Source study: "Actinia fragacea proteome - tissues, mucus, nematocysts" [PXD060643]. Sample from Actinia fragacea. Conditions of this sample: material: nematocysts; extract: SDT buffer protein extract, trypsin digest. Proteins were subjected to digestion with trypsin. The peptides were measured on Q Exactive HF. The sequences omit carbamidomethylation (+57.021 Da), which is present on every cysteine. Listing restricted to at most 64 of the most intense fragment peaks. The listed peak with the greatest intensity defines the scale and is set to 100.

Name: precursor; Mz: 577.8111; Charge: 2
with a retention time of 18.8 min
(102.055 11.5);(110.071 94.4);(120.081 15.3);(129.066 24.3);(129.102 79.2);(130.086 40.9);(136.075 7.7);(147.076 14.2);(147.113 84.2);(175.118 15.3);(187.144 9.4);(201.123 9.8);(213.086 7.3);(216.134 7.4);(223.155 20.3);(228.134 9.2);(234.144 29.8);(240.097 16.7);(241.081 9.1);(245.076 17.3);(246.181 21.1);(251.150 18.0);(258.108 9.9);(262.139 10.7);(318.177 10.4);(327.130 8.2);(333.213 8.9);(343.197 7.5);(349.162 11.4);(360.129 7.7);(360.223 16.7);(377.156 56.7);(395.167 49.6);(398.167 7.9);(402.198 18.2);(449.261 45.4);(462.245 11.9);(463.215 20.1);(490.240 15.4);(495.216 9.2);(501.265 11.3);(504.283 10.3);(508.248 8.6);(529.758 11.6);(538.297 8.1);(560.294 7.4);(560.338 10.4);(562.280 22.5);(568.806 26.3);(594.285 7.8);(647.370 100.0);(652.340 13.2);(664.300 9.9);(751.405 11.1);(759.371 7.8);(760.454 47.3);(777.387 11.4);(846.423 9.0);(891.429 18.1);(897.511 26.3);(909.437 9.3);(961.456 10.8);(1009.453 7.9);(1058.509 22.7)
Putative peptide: EQHISSLNVK
P(correct): 99%
Runners-up: none
Modified residues: none
Calculated monoisotopic mass: 1153.6091 Da
Intensity explained: 69%
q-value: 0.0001
Protein: Myosin heavy chain, striated muscle-like isoform X1 (LOC116299520, A0A6P8IE54)
Precursor neutral mass: 1153.608 Da
Annotated peaks: 147.113 is y(1)+ | 246.181 is y(2)+ | 360.223 is y(3)+ | 560.338 is y(5)+ | 647.370 is y(6)+ | 760.454 is y(7)+ | 897.511 is y(8)+ | 449.261 is y(8)++ | 258.108 is b(2)+ | 395.167 is b(3)+ | 508.248 is b(4)+ | 909.437 is b(8)+ | 129.102 is y(1)-H2O+ | 130.086 is y(1)-NH3+ | 343.197 is y(3)-NH3+ | 504.283 is y(9)-H2O++ | 240.097 is b(2)-H2O+ | 241.081 is b(2)-NH3+ | 377.156 is b(3)-H2O+ | 490.240 is b(4)-H2O+ | 664.300 is b(6)-H2O+ | 777.387 is b(7)-H2O+ | 891.429 is b(8)-H2O+ | 102.055 is a(1)+ | 568.806 is prec-H2O++ | 201.123 is internal IS | 223.155 is internal HI-CO | 228.134 is internal LN | 251.150 is internal HI | 402.198 is internal SSLN | 110.071 is imm. H